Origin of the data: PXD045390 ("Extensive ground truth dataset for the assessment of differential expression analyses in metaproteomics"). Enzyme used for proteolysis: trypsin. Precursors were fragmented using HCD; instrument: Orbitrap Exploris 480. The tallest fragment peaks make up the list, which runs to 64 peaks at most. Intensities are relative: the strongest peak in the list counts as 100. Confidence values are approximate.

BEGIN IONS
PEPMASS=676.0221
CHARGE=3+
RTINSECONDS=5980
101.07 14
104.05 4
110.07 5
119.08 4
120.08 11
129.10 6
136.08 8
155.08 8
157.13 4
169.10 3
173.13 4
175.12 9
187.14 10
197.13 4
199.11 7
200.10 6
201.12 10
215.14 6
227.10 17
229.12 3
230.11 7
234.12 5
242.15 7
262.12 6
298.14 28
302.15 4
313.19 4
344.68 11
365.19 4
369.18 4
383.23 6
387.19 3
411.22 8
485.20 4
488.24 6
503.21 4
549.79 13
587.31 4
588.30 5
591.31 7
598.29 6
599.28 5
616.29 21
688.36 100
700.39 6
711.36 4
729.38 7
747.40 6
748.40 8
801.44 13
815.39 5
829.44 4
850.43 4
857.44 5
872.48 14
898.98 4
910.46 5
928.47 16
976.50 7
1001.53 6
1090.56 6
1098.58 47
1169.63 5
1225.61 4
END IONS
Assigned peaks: 175.12: y1 +R, 591.31: y5, 688.36: y6 +P, 344.68: y6++, 801.44: y7 +I, 872.48: y8 +A, 1001.53: y9 +E, 1098.58: y10 +P, 549.79: y10++, 1169.63: y11 +A, 898.98: y17++, 230.11: b2 +TQ, 503.21: b5 +DSA, 616.29: b6 +L, 729.38: b7 +L, 857.44: b8 +Q, 928.47: b9 +A, 1225.61: b12 +PEA, 485.20: b5-H2O, 598.29: b6-H2O, 711.36: b7-H2O, 910.46: b9-H2O, 588.30: a6, 829.44: a8, 169.10: AP internal, 173.13: SL-CO internal, 199.11: PE-CO internal, 200.10: QA internal, 201.12: SL internal, 227.10: PE internal, 242.15: LQ internal, 298.14: APE internal, 313.19: LQA internal, 369.18: APEA internal, 387.19: DSAL internal, 411.22: PEAI internal, 101.07: imm(Q)
Candidates:
#1 TQDSALLQAPEAIPSESLR (99%)
Mods: none; Molecular formula: C86H144N24O32; Calculated mass: 2025.0378 Da; Precursor mass error: +3.3 ppm; Explained intensity: 74%; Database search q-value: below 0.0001; Residues whose order the peaks leave open: T1-Q2, D3-A5, S15-L18